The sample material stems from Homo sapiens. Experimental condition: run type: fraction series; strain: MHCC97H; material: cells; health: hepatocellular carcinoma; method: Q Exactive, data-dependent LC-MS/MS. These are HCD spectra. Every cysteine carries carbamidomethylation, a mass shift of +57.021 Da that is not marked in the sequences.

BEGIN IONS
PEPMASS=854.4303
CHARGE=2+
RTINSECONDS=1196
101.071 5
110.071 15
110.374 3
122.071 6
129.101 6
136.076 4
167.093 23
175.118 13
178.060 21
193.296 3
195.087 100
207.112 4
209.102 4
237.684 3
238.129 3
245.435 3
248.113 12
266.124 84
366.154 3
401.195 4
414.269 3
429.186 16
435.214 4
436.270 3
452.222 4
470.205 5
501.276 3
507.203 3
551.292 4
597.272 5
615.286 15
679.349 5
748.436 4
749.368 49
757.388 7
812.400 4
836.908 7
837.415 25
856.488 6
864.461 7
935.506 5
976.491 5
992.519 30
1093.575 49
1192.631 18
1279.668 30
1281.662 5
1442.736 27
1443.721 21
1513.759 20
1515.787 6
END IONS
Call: GHAYSVTGAKQVNYRG, almost certain, 99%
Monoisotopic mass: 1706.8489 Da
Cleavages seen: 8 of 15
From protein: Calpain-1 catalytic subunit (CAPN1, P07384)
Order not fixed by the main ion series: G1-H2, K10-G16
Peak identities: 101.071 = Imm-Q, 110.071 = Imm-H, 136.076 = Imm-Y, 167.093 = a2, 195.087 = b2, 209.102 = internal HA, 238.129 = a3, 248.113 = b3-18, 266.124 = b3, 429.186 = b4, 597.272 = b6-18, 615.286 = b6, 757.388 = y14^2, 864.461 = y7, 935.506 = y8, 992.519 = y9, 1093.575 = y10, 1192.631 = y11, 1279.668 = y12, 1442.736 = y13, 1513.759 = y14